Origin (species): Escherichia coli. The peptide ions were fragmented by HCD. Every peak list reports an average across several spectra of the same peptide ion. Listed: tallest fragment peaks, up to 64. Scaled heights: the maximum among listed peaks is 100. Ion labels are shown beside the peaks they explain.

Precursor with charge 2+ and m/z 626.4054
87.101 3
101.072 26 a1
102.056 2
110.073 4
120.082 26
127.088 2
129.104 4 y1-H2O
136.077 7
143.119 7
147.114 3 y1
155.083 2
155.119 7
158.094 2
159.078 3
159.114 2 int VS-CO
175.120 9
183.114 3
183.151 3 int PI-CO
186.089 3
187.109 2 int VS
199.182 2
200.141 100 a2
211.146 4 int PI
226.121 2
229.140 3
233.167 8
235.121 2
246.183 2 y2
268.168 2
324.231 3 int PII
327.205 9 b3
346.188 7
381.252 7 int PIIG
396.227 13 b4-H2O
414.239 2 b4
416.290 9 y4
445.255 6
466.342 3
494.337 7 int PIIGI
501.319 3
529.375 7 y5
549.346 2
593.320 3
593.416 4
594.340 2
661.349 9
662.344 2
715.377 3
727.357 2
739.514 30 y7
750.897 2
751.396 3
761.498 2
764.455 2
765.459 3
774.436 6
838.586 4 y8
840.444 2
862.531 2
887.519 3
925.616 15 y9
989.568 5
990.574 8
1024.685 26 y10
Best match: (cam)-AVVSVPIIGIVK (99%)
Modifications: carbamidomethylation on the N-terminus
Molecular formula: C59H106N14O15
Cleavages seen: 8 of 11
Protein: Putative N-acetylmannosamine-6-phosphate 2-epimerase (nanE, P0A761)
Position in protein: 63-74
Organism: Escherichia coli